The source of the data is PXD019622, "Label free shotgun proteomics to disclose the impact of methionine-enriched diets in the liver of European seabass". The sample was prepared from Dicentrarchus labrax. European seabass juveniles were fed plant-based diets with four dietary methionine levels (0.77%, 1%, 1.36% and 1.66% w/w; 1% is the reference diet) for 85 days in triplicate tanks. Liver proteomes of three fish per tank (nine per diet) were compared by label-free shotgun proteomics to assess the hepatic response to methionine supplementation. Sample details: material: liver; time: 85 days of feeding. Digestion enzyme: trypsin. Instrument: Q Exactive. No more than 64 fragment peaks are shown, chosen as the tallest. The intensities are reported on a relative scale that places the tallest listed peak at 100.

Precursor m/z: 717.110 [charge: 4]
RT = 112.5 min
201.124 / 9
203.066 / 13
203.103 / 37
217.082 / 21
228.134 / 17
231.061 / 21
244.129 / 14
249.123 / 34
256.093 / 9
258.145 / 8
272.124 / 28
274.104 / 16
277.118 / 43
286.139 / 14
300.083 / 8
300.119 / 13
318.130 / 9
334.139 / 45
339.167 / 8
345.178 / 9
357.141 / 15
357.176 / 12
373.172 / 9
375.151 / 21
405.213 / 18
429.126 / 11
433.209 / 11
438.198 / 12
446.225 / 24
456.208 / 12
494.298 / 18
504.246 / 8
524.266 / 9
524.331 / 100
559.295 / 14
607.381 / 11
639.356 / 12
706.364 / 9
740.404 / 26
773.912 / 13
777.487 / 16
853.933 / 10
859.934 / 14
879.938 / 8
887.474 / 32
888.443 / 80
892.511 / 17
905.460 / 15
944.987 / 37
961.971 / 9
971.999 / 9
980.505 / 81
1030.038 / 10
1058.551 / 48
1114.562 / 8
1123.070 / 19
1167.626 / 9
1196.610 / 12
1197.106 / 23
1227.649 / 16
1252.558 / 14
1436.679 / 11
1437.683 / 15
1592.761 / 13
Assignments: [(524.331, "y(4)"), (639.356, "y(5) +D"), (740.404, "y(6) +T"), (887.474, "y(7) +F"), (1227.649, "y(11)"), (773.912, "y(13)++ +RY"), (859.934, "y(15)++ +GD"), (888.443, "y(16)++ +G"), (944.987, "y(17)++ +I"), (980.505, "y(18)++ +A"), (1030.038, "y(19)++ +V"), (1058.551, "y(20)++ +G"), (1123.070, "y(21)++ +E"), (1196.610, "y(22)++ +F"), (203.103, "b(2) +TT"), (318.130, "b(3) +D"), (375.151, "b(4) +G"), (879.938, "y(16)-NH3++"), (971.999, "y(18)-NH3++"), (1114.562, "y(21)-NH3++"), (300.119, "b(3)-H2O"), (357.141, "b(4)-H2O"), (456.208, "b(5)-H2O"), (217.082, "int TD"), (228.134, "int GVA"), (244.129, "int GSV"), (249.123, "int FT"), (256.093, "int TDG-H2O"), (272.124, "int DGV"), (274.104, "int TDG"), (277.118, "int FE"), (286.139, "int EGV"), (334.139, "int FEG"), (357.176, "int EGVA"), (373.172, "int TDGV"), (433.209, "int GVFE"), (1197.106, "y(22)++ isotope")]
Suggested sequence: TTDGVFEGVAIGGDRYPGSVFTDHVLR
Probability: 99%
Could also be: none close
Elemental formula: C127H193N35O41
Calculated mass: 2864.4093 Da
Bonds covered: 17 of 26
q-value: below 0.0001
Measured neutral mass: 2864.411 Da
Order not shown by the fragments: G13-D14, R15-Y16, P17-V20, H24-R27